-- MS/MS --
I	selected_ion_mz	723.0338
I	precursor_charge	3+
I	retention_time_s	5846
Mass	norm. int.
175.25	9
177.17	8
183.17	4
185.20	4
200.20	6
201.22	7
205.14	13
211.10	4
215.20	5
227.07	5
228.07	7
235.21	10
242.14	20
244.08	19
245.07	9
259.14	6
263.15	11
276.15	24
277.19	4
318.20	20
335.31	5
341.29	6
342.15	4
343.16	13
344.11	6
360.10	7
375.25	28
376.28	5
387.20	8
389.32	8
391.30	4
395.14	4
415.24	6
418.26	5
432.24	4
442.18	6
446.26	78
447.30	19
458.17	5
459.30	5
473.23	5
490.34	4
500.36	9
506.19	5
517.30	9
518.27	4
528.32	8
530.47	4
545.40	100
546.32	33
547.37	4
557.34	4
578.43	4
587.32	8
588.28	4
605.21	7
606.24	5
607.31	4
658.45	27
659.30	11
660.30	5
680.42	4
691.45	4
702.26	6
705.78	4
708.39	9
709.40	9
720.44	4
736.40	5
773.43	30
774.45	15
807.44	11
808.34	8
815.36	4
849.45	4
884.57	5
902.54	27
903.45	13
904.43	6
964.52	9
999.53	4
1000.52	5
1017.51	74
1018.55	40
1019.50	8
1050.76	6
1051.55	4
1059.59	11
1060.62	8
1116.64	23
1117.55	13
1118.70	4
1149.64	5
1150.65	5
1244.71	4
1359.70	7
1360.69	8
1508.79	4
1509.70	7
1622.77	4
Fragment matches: y5 at 545.40, y4 at 446.26, y9 at 1017.51, y9 isotope at 1018.55, y7 at 773.43, y3 at 375.25, y6 at 658.45, y8 at 902.54, y2 at 276.15, y10 at 1116.64, b3 at 318.20, y7 isotope at 774.45, b2 at 205.14, y10 isotope at 1117.55, y8 isotope at 903.45, y6 isotope at 659.30, y1 at 175.25, y9-18^2+ at 500.36, b9-18^2+ at 517.30, y7^2+ at 387.20, a2 at 177.17, b13 at 1509.70, y12 at 1359.70, y2-17 at 259.14, y8-18 at 884.57, y3 isotope at 376.28, y9-17 at 1000.52, b6-18 at 691.45, y9-18 at 999.53, y11 at 1244.71, b14 at 1622.77, y12^2+ at 680.42
Proposed peptide: GFIQ[Deamidated]VYVDQVDEDIVAVTR, probability 0.99
Formula: C97H151N23O33
Calculated monoisotopic mass: 2166.0845 Da
Precursor error: -2.3 ppm
From protein: Glycogen debranching enzyme (AGL, P35573)
Protein positions: 716-734
Taxon: Homo sapiens
Precursor neutral mass: 2166.080 Da

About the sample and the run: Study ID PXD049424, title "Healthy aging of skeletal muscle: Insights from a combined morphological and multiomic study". The sample is from Homo sapiens. Sample details: material: skeletal muscle biopsy; clinical group: healthy (no neuromuscular disorder); extract: whole tissue protein lysate, tryptic digest. Cleaved with trypsin. Instrument: Orbitrap Fusion Lumos; fragmentation: HCD. MS2 resolution: low (0.5 m/z tolerance).